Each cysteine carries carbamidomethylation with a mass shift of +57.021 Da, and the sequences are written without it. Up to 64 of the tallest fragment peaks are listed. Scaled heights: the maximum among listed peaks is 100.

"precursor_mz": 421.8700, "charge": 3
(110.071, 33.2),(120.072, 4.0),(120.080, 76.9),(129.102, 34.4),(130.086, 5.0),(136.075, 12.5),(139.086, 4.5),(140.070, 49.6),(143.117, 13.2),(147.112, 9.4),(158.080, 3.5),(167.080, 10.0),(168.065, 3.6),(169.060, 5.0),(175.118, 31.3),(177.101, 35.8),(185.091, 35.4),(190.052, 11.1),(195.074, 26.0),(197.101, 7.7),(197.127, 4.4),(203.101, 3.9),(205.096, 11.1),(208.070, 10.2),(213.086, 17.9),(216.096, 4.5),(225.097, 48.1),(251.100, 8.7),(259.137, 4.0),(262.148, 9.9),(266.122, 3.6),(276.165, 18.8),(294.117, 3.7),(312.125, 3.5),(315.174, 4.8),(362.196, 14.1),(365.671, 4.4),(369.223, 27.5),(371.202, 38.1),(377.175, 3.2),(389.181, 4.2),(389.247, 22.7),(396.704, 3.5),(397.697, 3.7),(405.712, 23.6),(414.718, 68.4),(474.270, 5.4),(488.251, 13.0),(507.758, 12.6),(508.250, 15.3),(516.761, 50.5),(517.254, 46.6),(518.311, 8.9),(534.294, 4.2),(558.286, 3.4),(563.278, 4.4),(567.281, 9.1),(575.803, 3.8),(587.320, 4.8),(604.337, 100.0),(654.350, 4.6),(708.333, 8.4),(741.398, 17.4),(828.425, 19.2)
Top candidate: ETGFSHSQITR picked at isotope +1, 0.90
Molecular formula: C53H83N17O19
Order taken from the database: S7-Q8
What each peak is:
(110.071, 33.2) "immonium H",(120.072, 4.0) "none",(120.080, 76.9) "immonium F",(129.102, 34.4) "none",(130.086, 5.0) "none",(136.075, 12.5) "none",(139.086, 4.5) "none",(140.070, 49.6) "none",(143.117, 13.2) "none",(147.112, 9.4) "none",(158.080, 3.5) "none",(167.080, 10.0) "none",(168.065, 3.6) "none",(169.060, 5.0) "none",(175.118, 31.3) "y1",(177.101, 35.8) "int. GF-28",(185.091, 35.4) "none",(190.052, 11.1) "none",(195.074, 26.0) "none",(197.101, 7.7) "int. SH-28",(197.127, 4.4) "none",(203.101, 3.9) "a2",(205.096, 11.1) "int. GF",(208.070, 10.2) "none",(213.086, 17.9) "b2-18",(216.096, 4.5) "int. SQ",(225.097, 48.1) "int. SH",(251.100, 8.7) "none",(259.137, 4.0) "y2-17",(262.148, 9.9) "none",(266.122, 3.6) "none",(276.165, 18.8) "y2",(294.117, 3.7) "none",(312.125, 3.5) "none",(315.174, 4.8) "none",(362.196, 14.1) "y6-18^2+",(365.671, 4.4) "none",(369.223, 27.5) "none",(371.202, 38.1) "y6^2+",(377.175, 3.2) "none",(389.181, 4.2) "none",(389.247, 22.7) "y3",(396.704, 3.5) "none",(397.697, 3.7) "none",(405.712, 23.6) "y7-18^2+",(414.718, 68.4) "y7^2+",(474.270, 5.4) "none",(488.251, 13.0) "y8^2+",(507.758, 12.6) "y9-18^2+",(508.250, 15.3) "y9-17^2+",(516.761, 50.5) "y9^2+",(517.254, 46.6) "none",(518.311, 8.9) "none",(534.294, 4.2) "none",(558.286, 3.4) "none",(563.278, 4.4) "none",(567.281, 9.1) "y10^2+",(575.803, 3.8) "none",(587.320, 4.8) "none",(604.337, 100.0) "y5",(654.350, 4.6) "none",(708.333, 8.4) "none",(741.398, 17.4) "y6",(828.425, 19.2) "y7"

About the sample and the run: Sample: Homo sapiens. Proteins were digested with trypsin. Tandem mass spectra were obtained by HCD.